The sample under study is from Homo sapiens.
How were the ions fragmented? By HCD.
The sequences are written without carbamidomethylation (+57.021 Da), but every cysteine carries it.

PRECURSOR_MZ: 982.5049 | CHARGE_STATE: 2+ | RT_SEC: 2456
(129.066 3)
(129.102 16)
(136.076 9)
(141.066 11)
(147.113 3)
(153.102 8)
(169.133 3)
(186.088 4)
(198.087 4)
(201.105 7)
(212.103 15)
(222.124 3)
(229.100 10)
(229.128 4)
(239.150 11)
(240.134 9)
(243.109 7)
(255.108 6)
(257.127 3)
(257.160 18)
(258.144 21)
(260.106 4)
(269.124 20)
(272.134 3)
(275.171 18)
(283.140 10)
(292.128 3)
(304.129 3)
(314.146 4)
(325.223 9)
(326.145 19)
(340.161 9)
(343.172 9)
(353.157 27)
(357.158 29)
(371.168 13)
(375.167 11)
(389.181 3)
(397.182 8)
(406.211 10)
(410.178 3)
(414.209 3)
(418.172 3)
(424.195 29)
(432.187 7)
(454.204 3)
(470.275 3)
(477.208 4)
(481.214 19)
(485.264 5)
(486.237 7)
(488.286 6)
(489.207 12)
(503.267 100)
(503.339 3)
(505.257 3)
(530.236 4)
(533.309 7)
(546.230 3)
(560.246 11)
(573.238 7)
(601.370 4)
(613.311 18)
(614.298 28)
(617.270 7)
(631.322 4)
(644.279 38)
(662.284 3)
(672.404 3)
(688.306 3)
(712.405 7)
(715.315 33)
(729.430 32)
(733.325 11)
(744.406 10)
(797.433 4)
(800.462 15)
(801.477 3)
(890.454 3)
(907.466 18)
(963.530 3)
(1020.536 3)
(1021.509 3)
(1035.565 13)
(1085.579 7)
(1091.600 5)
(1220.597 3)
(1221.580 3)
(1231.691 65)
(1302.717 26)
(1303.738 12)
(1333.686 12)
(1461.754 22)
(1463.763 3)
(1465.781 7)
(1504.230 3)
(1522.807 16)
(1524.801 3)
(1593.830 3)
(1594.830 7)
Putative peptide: GGAGGAAGYAPVKYIQPMQK
Match probability: 0.99
Formula: C88H138N24O25S
Calculated monoisotopic mass: 1962.9986 Da
Mass error: -1.7 ppm
Explained intensity: 69%
Cleavages seen: 15 of 19
Neutral mass: 1962.995 Da
Ion assignments:
- 129.066: int. GA
- 129.102: y1-H2O
- 136.076: imm. Y
- 147.113: y1
- 186.088: b3
- 201.105: int. PM-CO
- 229.100: int. PM
- 243.109: b4
- 257.127: int. AGGA
- 257.160: y2-H2O
- 258.144: y2-NH3
- 260.106: int. MQ
- 275.171: y2
- 292.128: int. AGY
- 325.223: int. PVK
- 343.172: a6
- 353.157: b6-H2O
- 357.158: int. QPM
- 371.168: b6
- 389.181: y3-NH3
- 406.211: y3
- 424.195: b7-H2O
- 481.214: b8-H2O
- 486.237: y4-NH3
- 488.286: int. PVKY
- 503.267: y4
- 533.309: int. KYIQ
- 601.370: int. PVKYI
- 614.298: y5-NH3
- 631.322: y5
- 644.279: b9-H2O
- 662.284: b9
- 715.315: b10-H2O
- 729.430: int. PVKYIQ
- 733.325: b10
- 744.406: y6
- 797.433: y14^2+
- 890.454: y7-NH3
- 907.466: y7
- 1035.565: y8
- 1220.597: b14
- 1231.691: y10
- 1302.717: y11
- 1333.686: b15
- 1461.754: b16
- 1465.781: y12
- 1522.807: y13
- 1593.830: y14